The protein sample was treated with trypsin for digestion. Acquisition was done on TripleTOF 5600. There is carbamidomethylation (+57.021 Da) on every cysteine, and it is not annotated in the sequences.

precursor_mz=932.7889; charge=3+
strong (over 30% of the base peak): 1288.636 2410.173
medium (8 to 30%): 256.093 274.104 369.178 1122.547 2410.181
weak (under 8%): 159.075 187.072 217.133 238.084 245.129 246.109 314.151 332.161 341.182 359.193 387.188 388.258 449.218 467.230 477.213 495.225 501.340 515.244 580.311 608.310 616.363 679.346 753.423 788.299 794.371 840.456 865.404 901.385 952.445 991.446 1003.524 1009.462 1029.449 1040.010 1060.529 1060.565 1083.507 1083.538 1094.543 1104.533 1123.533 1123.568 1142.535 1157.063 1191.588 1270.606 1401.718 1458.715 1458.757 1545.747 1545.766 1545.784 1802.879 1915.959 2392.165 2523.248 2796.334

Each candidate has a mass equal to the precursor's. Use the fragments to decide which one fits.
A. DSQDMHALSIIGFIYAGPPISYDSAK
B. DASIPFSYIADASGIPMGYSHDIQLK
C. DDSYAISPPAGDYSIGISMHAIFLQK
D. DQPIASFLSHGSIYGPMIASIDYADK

Answer: B
How many b and y ions match? 0 for A, 22 for B, 1 for C and 0 for D.

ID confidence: confident
Peak annotations: 159.075 [a2]; 187.072 [b2]; 217.133 [PF-CO internal]; 245.129 [PF internal]; 246.109 [a3]; 256.093 [b3-H2O]; 274.104 [b3]; 314.151 [PFS-H2O internal]; 332.161 [PFS internal]; 359.193 [a4]; 369.178 [b4-H2O]; 387.188 [b4]; 388.258 [y3]; 495.225 [PFSY internal]; 501.340 [y4]; 608.310 [PFSYI internal]; 616.363 [y5]; 679.346 [PFSYIA internal]; 753.423 [y6]; 840.456 [y7]; 1003.524 [y8]; 1040.010 [y19²⁺]; 1060.529 [y9]; 1083.538 [y20²⁺]; 1157.063 [y21²⁺]; 1191.588 [y10]; 1270.606 [y11-H2O]; 1288.636 [y11]; 1401.718 [y12]; 1458.757 [y13]; 1545.766 [y14]; 1802.879 [y17]; 1915.959 [y18]; 2392.165 [y22-H2O]; 2410.173 [y22]; 2523.248 [y23]